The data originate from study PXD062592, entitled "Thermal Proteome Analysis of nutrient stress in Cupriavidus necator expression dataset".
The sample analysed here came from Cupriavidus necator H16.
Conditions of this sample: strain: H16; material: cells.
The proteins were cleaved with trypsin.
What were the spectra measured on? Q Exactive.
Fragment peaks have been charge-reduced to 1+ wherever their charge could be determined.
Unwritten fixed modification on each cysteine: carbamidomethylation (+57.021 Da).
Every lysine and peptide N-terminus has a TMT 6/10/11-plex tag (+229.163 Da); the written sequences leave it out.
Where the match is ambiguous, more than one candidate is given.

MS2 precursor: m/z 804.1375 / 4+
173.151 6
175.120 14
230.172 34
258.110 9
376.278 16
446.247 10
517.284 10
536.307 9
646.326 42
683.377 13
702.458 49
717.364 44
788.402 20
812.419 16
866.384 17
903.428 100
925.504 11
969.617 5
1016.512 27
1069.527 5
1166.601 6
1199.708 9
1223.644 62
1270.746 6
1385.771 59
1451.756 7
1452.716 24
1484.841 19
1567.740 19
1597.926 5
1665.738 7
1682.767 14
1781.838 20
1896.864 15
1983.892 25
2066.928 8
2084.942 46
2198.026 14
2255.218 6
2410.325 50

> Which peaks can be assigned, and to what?
y(1)+ (175.12); whole tag (230.17); internal AAD (258.11); b(2)+ (446.25); b(3)+ (517.28); b(4)+ (646.33); b(5)+ (717.36); b(6)+ (788.40); y(7)+ (866.38); b(7)+ (903.43); b(8)+ (1016.51); y(8)+ (1223.64); y(10)+ (1452.72); y(11)+ (1567.74); y(12)-NH3+ (1665.74); y(12)+ (1682.77); y(13)+ (1781.84); y(14)+ (1896.86); y(15)+ (1983.89); y(16)-H2O+ (2066.93); y(16)+ (2084.94); y(17)+ (2198.03)

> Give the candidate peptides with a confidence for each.
TDAEAADLLTSDVDDNDKPFCTGER
Conf.: very strong, 99%

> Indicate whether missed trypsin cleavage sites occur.
No site was missed.

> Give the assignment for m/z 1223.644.
At m/z 1223.644: y(8)+, corresponding to the last 8 residues (KPFCTGER), charge 1+.

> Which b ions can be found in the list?
b2, b3, b4, b5, b6, b7 and b8.

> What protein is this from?
Isocitrate lyase (iclB, Q0K9J7), residues 225 to 249.